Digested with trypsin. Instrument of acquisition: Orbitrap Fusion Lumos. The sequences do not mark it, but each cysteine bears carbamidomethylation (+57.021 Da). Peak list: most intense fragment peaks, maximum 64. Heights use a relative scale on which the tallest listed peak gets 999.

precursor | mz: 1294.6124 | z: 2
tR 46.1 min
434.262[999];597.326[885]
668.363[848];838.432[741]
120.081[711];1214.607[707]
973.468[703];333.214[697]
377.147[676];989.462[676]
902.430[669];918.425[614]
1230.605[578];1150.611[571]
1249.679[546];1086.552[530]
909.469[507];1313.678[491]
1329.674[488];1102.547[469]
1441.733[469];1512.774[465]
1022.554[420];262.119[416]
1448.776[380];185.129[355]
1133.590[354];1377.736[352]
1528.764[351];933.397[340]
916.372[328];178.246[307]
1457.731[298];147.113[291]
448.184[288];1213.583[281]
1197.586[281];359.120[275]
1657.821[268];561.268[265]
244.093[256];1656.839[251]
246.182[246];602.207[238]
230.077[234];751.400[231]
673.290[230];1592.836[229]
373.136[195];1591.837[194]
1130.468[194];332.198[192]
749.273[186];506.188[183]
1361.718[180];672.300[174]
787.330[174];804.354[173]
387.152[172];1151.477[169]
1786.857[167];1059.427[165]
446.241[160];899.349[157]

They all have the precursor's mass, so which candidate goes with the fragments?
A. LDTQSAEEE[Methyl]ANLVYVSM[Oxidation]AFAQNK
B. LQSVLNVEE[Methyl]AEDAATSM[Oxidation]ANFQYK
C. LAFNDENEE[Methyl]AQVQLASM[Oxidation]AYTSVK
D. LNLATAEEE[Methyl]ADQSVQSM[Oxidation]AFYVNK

C = LAFNDENEE[Methyl]AQVQLASM[Oxidation]AYTSVK. Matching b and y ions: 1 for A, 1 for B, 19 for C and 1 for D.

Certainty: 0.90
Marked peaks: 120.08 Imm-F | 147.11 y1 | 185.13 b2 | 230.08 int ND | 244.09 int EN | 246.18 y2 | 262.12 int FN | 332.20 b3 | 333.21 y3 | 359.12 int NDE | 373.14 int ENE | 377.15 int FND | 387.15 int NEE[Methyl] | 434.26 y4 | 446.24 b4 | 448.18 int AFND | 506.19 int FNDE | 561.27 b5 | 597.33 y5 | 668.36 y6 | 672.30 b6-H2O | 673.29 b6-NH3 | 751.40 y7-CH4SO | 787.33 b7-NH3 | 804.35 b7 | 838.43 y8-CH4SO | 902.43 y8 | 909.47 y9-CH4SO | 916.37 b8-NH3 | 933.40 b8 | 973.47 y9 | 1022.55 y10-CH4SO | 1059.43 b9-NH3 | 1086.55 y10 | 1130.47 b10-NH3 | 1150.61 y11-CH4SO | 1197.59 y11-NH3 | 1214.61 y11 | 1249.68 y12-CH4SO | 1313.68 y12 | 1377.74 y13-CH4SO | 1441.73 y13 | 1448.78 y14-CH4SO | 1512.77 y14 | 1591.84 y15-CH4SO | 1592.84 y15-CH4SO 13C